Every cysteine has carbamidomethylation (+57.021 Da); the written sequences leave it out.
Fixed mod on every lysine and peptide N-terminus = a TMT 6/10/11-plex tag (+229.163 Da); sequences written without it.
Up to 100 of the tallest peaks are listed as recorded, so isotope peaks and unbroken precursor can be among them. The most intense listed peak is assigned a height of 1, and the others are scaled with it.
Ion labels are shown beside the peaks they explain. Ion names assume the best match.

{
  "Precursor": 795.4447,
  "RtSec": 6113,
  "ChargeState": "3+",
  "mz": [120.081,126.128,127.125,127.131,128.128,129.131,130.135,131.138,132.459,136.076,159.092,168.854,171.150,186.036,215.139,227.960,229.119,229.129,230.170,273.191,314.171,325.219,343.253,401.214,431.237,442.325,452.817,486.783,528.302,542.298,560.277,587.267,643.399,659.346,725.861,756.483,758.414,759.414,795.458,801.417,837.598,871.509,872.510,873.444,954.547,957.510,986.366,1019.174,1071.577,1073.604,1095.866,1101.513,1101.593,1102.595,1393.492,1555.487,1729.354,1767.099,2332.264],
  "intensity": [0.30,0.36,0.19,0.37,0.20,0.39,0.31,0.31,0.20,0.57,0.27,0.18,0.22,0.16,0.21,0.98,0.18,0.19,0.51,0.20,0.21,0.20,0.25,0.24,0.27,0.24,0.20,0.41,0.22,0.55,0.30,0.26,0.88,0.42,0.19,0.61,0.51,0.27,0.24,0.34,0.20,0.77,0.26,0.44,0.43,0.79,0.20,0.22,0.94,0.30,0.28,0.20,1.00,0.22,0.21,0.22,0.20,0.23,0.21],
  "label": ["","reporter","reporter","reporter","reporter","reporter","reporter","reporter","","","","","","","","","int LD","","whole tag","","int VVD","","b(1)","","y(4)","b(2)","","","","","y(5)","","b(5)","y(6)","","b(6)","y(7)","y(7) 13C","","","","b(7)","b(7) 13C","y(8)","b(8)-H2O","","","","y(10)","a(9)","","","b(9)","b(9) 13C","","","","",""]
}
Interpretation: LVSGGLDTELVVVDVVEQAGR (prob. 99%)
Elemental formula: C101[13C]4H179N26[15N]O35; Calculated monoisotopic mass: 2383.3161 Da; Cleavages seen: 12 of 20; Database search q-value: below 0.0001; From protein: GH01043p (Dmel\CG8064, Q9VE98); Protein positions: 125-145; Taxon: Drosophila melanogaster; Stretches of unproven order: S3-G5, T8-E9, L10-V11, Q18-R21

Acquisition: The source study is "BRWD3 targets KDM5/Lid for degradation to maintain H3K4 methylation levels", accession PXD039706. Sample origin: Drosophila melanogaster. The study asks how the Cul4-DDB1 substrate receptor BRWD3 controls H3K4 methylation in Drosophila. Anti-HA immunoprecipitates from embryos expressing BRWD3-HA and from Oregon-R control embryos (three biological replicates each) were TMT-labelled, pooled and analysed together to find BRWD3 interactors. Sample conditions: material: embryos; time: 18-24 h after egg laying; extract: anti-HA immunoprecipitation; mixed conditions: BRWD3-HA IP and Oregon-R control IP, 3 replicates each. enzyme=trypsin. Instrument: Orbitrap Fusion; fragmentation: HCD.